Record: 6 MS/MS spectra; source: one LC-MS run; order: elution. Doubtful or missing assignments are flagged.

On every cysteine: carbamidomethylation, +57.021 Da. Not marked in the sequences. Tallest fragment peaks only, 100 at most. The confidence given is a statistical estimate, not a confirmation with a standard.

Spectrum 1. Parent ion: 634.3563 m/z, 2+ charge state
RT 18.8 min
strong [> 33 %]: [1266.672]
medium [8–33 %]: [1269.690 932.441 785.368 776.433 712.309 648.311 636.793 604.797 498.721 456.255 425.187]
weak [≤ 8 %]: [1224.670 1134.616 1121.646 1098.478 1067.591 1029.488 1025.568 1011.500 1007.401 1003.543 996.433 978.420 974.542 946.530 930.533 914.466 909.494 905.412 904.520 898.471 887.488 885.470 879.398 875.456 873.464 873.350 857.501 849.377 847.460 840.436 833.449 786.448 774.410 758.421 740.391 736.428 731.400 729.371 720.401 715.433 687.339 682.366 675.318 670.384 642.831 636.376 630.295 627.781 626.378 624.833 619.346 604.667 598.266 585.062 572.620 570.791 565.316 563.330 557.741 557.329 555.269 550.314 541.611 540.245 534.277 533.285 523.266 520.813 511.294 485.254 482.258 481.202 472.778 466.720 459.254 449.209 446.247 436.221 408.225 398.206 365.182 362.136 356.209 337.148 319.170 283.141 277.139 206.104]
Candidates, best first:
1) SIYKPGQTVKF, 85%
Elemental formula: C60H94N14O16
Calculated mass: 1266.6972 Da
Error: +0.6 ppm
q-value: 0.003
Species: Homo sapiens
Neutral mass: 1266.698 Da
Specificity: one end was not made by the enzyme
Labelled peaks: 758.421 (y7-H2O), 774.410 (b7), 776.433 (y7), 847.460 (a8), 875.456 (b8), 887.488 (y8-NH3), 904.520 (y8), 946.530 (a9), 974.542 (b9), 1067.591 (y9)

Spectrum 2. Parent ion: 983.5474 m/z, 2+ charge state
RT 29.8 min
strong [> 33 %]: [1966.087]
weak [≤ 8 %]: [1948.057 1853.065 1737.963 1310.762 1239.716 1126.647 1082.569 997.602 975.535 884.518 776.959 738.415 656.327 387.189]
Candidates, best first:
1) LN(+0.98)GEIQALELPQKAEALK, 85%
Elemental formula: C87H148N22O29
Calculated mass: 1965.0783 Da
Error: +1.0 ppm
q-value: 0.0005
Species: Homo sapiens
Neutral mass: 1965.080 Da
Labelled peaks: 656.327 (b6), 884.518 (y8), 997.602 (y9), 1082.569 (b10), 1126.647 (y10), 1239.716 (y11), 1310.762 (y12), 1737.963 (y16), 1966.087 (precursor)

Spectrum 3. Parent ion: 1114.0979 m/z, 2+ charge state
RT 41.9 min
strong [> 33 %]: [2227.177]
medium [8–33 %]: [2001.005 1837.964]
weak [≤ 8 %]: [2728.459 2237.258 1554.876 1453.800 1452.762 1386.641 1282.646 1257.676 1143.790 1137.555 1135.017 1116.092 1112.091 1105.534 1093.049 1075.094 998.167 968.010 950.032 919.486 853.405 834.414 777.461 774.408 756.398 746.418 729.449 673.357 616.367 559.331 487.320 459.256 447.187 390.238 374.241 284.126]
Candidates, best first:
1) LLYPADTPVGN(+0.98)DQLLEILNK, 70%
2) LLYPADTPVGNDQ(+0.98)LLEILNK, 20%
Too few site-determining ions to place the modification firmly.
Species: Homo sapiens
Neutral mass: 2226.181 Da
Labelled peaks (best match): 284.126 (int. PAD), 374.241 (y3), 390.238 (b3), 447.187 (int. YPAD), 487.320 (y4), 616.367 (y5), 673.357 (b6), 729.449 (y6), 756.398 (b7-H2O), 774.408 (b7), 919.486 (y17++), 1257.676 (y11), 1453.800 (y13), 1837.964 (y17), 2001.005 (y18)

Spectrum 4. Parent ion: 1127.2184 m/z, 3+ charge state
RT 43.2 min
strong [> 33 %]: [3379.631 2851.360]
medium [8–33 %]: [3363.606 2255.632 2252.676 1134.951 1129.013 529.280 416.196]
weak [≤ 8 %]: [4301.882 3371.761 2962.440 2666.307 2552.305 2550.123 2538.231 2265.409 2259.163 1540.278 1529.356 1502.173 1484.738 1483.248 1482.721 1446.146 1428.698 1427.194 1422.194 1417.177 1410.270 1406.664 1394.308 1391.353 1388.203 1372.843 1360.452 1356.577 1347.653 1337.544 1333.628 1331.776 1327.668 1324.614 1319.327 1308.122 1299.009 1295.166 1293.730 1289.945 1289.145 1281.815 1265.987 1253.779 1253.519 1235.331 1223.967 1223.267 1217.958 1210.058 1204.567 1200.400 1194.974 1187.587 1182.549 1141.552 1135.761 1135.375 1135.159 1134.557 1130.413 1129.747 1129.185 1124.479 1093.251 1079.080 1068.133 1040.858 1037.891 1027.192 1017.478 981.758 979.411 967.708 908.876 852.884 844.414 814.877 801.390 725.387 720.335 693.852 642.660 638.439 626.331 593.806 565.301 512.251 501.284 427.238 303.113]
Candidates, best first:
1) NGMIIPSMYNNLGLFINHYPN(+0.98)GVVTVNCAR, 75%
Neutral mass: 3378.633 Da
Labelled peaks: 303.113 (b3), 416.196 (b4), 501.284 (a5), 512.251 (b5-NH3), 529.280 (b5), 626.331 (b6), 720.335 (y6), 801.390 (y14++), 844.414 (b8), 1187.587 (y11), 1333.628 (y12-NH3), 1417.177 (y25-H2O++), 1422.194 (b26-NH3++), 1482.721 (y26++), 2259.163 (y20), 2851.360 (y25), 3379.631 (precursor)

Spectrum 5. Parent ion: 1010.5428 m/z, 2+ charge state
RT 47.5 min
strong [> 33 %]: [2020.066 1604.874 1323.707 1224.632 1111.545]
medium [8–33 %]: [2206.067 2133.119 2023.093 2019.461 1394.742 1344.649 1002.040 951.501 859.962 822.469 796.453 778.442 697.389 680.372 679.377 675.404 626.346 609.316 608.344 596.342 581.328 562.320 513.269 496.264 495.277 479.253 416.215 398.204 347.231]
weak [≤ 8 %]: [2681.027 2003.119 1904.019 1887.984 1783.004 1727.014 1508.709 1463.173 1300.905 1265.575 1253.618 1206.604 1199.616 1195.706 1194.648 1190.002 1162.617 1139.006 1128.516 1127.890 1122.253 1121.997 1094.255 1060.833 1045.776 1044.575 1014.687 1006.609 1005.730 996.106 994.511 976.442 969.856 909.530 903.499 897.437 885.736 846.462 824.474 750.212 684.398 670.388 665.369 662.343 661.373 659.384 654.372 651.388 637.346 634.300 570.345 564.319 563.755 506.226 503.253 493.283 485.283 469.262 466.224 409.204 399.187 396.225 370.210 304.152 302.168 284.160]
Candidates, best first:
1) SITNPLAVLCEFISQSIK, 99%
Elemental formula: C90H150N22O28S
Calculated mass: 2019.0711 Da
Error: -0.0 ppm
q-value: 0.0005
Species: Homo sapiens
Neutral mass: 2019.071 Da
Specificity: one end was not made by the enzyme
Labelled peaks: 284.160 (b3-H2O), 302.168 (b3), 347.231 (y3), 396.225 (int. NPLA), 398.204 (b4-H2O), 399.187 (b4-NH3), 416.215 (b4), 513.269 (b5), 562.320 (y5), 608.344 (b6-H2O), 609.316 (b6-NH3), 626.346 (b6), 662.343 (y11++), 675.404 (y6), 679.377 (b7-H2O), 680.372 (b7-NH3), 697.389 (b7), 778.442 (b8-H2O), 796.453 (b8), 822.469 (y7), 859.962 (y15++), 909.530 (b9), 951.501 (y8), 1002.040 (precursor-NH3++), 1111.545 (y9), 1206.604 (y10-H2O), 1224.632 (y10), 1323.707 (y11), 1394.742 (y12), 1604.874 (y14)

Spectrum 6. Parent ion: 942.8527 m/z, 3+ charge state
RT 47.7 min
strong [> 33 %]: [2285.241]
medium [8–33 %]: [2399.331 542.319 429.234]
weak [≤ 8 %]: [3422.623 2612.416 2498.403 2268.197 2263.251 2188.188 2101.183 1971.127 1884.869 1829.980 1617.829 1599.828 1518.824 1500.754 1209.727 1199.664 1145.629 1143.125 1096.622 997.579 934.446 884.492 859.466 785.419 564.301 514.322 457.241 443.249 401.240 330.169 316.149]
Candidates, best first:
1) ITDVIPSEAINELTVLVLVNTIYFK plus a sodium ion in place of a proton (+21.982 Da), site not determined, 90%
Species: Homo sapiens
Neutral mass: 2825.536 Da
Labelled peaks: 316.149 (int. TDV), 330.169 (b3), 401.240 (a4), 429.234 (b4), 443.249 (int. ELTV), 457.241 (y3), 514.322 (a5), 542.319 (b5), 785.419 (y6), 884.492 (y7), 997.579 (y8), 1143.125 (y20++), 1199.664 (y21++), 1209.727 (y10), 1500.754 (b14-H2O), 1599.828 (b15-H2O), 1617.829 (b15), 1829.980 (b17), 2101.183 (y18), 2188.188 (y19), 2268.197 (y20-NH3), 2285.241 (y20), 2612.416 (y23)

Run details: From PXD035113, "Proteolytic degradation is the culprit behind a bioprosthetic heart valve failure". This one is from Homo sapiens. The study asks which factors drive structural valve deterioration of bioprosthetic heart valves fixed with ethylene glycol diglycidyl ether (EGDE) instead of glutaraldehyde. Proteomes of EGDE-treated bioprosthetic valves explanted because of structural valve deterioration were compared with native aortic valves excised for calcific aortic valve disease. Leaflet tissue homogenised in T-PER with protease inhibitors, acetone precipitation, urea, DTT/iodoacetamide, trypsin digestion, C18 ZipTip desalting; nanoUHPLC C18 (Bruker Fifteen column), timsTOF Pro DDA-PASEF, positive mode. Digestion enzyme: trypsin.